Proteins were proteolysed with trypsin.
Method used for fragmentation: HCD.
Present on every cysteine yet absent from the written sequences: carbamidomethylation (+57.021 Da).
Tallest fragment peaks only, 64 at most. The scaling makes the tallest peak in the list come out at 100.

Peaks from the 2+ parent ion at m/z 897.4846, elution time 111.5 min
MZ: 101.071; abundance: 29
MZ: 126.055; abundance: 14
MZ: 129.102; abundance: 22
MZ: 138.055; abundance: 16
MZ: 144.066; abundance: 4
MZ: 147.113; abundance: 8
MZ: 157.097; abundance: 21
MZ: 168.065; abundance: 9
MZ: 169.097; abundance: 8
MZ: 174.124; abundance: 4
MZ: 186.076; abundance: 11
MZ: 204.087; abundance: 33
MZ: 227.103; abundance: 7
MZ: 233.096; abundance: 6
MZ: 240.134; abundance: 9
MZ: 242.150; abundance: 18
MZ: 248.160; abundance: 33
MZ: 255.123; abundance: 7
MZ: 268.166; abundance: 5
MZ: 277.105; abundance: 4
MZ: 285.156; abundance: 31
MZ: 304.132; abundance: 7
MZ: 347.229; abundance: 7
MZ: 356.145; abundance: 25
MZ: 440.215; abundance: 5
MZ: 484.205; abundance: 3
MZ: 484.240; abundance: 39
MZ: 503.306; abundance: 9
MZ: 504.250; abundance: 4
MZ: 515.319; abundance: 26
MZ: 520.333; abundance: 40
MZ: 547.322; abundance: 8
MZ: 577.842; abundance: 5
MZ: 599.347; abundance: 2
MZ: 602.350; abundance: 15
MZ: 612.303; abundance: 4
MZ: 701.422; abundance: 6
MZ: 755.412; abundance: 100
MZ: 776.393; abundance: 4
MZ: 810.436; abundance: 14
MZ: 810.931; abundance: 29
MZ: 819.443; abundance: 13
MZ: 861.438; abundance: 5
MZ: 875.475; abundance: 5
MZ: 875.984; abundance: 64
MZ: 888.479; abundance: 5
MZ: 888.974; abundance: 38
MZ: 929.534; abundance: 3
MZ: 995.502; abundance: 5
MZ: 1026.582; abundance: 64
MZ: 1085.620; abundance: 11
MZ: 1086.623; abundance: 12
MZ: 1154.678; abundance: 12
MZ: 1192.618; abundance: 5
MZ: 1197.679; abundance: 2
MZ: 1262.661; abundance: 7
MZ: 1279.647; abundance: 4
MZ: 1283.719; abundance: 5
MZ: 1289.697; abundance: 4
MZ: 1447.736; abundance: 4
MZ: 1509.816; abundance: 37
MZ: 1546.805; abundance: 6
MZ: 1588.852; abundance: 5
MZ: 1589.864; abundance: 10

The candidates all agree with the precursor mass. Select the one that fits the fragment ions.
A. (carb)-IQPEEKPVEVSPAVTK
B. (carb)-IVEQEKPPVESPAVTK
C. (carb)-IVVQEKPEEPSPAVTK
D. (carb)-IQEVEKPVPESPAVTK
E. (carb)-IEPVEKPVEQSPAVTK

A ((carb)-IQPEEKPVEVSPAVTK). Matched b and y ions: 20 for A, 11 for B, 11 for C, 14 for D and 11 for E.

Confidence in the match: near certain, 99%
Matched peaks: 755.412 (y14²⁺), 1026.582 (y10), 484.240 (internal PEEK), 888.974 (parent-NH3²⁺), 1509.816 (y14), 248.160 (y2), 285.156 (b2), 810.931 (y15-NH3²⁺), 101.071 (imm. Q), 515.319 (y5), 356.145 (internal PEE), 129.102 (a1), 157.097 (b1), 602.350 (y6), 810.436 (y15-H2O²⁺), 819.443 (y15²⁺), 1154.678 (y11), 147.113 (y1), 169.097 (internal PA), 347.229 (y3), 227.103 (internal PE), 1546.805 (b14), 701.422 (y7), 1192.618 (b10), 888.479 (parent-H2O²⁺), 577.842 (y11²⁺), 1283.719 (y12), 268.166 (internal PAV), 1279.647 (b11), 1447.736 (b13), 484.205 (internal QPEE), 929.534 (y9)